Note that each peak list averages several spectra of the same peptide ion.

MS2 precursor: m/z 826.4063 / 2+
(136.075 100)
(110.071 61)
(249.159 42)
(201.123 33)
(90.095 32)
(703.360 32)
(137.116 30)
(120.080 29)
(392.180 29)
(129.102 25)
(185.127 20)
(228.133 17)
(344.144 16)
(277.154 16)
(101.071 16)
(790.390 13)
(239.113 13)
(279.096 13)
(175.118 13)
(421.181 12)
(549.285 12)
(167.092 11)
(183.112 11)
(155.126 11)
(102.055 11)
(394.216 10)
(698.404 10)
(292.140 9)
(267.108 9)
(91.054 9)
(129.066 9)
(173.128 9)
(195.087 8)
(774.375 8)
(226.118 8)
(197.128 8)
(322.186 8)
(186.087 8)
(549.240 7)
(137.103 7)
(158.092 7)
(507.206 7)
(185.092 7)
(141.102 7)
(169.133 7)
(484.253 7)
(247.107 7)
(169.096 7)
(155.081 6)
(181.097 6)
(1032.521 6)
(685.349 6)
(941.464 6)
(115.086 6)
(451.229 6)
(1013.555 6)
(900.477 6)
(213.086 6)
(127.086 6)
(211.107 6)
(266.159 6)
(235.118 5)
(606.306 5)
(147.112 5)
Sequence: LYDLDIESPGHEQK(+8)
How sure: near certain, 99%
Lower-ranked matches: none
PTMs: a heavy SILAC label on K14
Molecular formula: C66[13C]6H110N16[15N]2O26
Theoretical neutral mass: 1650.7981 Da
Explained intensity: 51%
Bond coverage: 8 of 13
Protein match: Ribonuclease E (rne, P21513)
Residues: 24-37
Protein's organism: Escherichia coli
Residues whose order the peaks leave open: L1-Y2, L4-D5, I6-E7, H11-Q13
Fragment matches:
- 101.07: immonium Q
- 102.06: immonium E
- 110.07: immonium H
- 136.08: immonium Y
- 137.12: y1-H2O
- 155.13: y1
- 249.16: a2
- 266.16: y2-NH3
- 277.15: b2
- 292.14: internal PGH
- 344.14: internal DLD
- 392.18: b3
- 394.22: y3-H2O
- 421.18: internal PGHE
- 507.21: internal YDLD
- 549.24: internal PGHEQ
- 549.29: y4
- 606.31: y5
- 685.35: y6-H2O
- 703.36: y6
- 790.39: y7
- 1032.52: y9

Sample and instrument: Organism of origin: Escherichia coli. The technique used to fragment the peptides was HCD.